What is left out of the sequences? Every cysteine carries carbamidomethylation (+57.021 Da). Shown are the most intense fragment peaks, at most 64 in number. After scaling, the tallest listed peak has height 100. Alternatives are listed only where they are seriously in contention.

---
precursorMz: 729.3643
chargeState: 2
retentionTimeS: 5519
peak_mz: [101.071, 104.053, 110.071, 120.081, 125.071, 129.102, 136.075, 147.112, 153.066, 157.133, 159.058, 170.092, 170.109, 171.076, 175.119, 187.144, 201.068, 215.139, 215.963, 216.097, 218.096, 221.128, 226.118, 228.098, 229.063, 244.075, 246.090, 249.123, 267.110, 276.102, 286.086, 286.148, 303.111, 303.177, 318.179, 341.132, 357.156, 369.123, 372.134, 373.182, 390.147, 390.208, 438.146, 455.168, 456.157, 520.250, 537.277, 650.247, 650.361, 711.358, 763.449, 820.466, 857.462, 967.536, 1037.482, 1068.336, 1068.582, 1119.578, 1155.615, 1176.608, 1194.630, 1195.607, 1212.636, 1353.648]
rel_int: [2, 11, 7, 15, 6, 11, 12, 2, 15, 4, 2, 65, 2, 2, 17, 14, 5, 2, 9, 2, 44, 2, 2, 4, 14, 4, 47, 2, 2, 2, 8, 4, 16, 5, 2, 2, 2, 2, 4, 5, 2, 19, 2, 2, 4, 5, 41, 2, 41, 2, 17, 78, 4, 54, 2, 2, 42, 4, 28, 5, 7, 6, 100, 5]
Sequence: NMGSTFGLIFSQR
How sure: 99%
Other candidates: none close
Calculated monoisotopic mass: 1456.7133 Da
Intensity explained: 75%
Bonds covered: 11 of 12
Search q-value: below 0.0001
Protein match: Adenylosuccinate lyase (purB, P72478)
Location: 344-356
Species: Streptococcus mutans
Order not fixed by the main ion series: N1-M2
Peak annotations:
* 175.119 = y1
* 303.177 = y2
* 390.208 = y3
* 537.277 = y4
* 650.361 = y5
* 763.449 = y6
* 820.466 = y7
* 967.536 = y8
* 1068.582 = y9
* 1155.615 = y10
* 1212.636 = y11
* 246.090 = b2
* 303.111 = b3
* 390.147 = b4
* 286.148 = y2-NH3
* 373.182 = y3-NH3
* 520.250 = y4-NH3
* 1194.630 = y11-H2O
* 1195.607 = y11-NH3
* 229.063 = b2-NH3
* 286.086 = b3-NH3
* 372.134 = b4-H2O
* 218.096 = a2
* 216.097 = SQ internal
* 221.128 = TF-CO internal
* 249.123 = TF internal
* 276.102 = MGS internal
* 318.179 = FGL internal
* 101.071 = imm(Q)
* 104.053 = imm(M)
* 120.081 = imm(F)

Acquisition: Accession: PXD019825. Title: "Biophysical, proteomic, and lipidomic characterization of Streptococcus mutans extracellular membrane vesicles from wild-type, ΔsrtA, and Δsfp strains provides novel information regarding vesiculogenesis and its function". The specimen is from Streptococcus mutans serotype C. Recorded for this sample: material: cytoplasmic membrane; medium: Terleckyj defined medium; genotype: sfp deletion. Protease for the digest: trypsin. Measured on Q Exactive HF.